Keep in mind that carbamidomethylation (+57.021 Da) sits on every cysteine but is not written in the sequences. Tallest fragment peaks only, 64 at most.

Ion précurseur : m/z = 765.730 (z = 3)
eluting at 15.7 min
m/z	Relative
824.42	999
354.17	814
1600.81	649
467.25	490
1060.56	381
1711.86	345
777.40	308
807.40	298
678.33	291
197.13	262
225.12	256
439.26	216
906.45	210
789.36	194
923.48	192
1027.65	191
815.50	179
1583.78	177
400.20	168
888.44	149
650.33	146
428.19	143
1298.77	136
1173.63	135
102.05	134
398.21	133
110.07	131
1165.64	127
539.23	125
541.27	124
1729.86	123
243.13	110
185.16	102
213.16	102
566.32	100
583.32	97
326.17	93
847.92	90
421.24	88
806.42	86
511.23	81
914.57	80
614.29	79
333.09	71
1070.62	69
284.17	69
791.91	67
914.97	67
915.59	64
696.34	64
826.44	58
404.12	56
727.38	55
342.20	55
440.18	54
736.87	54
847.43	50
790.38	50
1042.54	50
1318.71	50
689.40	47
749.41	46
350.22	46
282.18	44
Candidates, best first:
- [Gln->pyro-Glu]-QLELVEPSGWIHVPLTDNHK | near certain
Calculated monoisotopic mass: 2294.1695 Da
Cleavages seen: 13 of 19
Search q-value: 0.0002
Interpreted peaks:
y7 824.42
b3 354.17
y14 1600.81
b4 467.25
y9 1060.56
y15-H2O 1711.86
y7-NH3 807.40
b6-NH3 678.33
a2 197.13
b2 225.12
a4 439.26
y8-NH3 906.45
y8 923.48
y14-NH3 1583.78
int PSGW 428.19
y10 1173.63
E immonium 102.05
y3 398.21
H immonium 110.07
int PSGWI 541.27
y15 1729.86
int LE 243.13
int LV-CO 185.16
int LV 213.16
b5 566.32
a3 326.17
y7-H2O 806.42
y5 614.29
y2 284.17
y14-H2O 2+ 791.91
y16 2+ 914.97
y6 727.38
int ELV 342.20
y9-H2O 1042.54
int IHV 350.22

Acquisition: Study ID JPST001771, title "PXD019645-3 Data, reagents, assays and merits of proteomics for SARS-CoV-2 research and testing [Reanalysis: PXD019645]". Experimental condition: material: cells. Digested with trypsin. For these measurements the instrument was Orbitrap Fusion Lumos.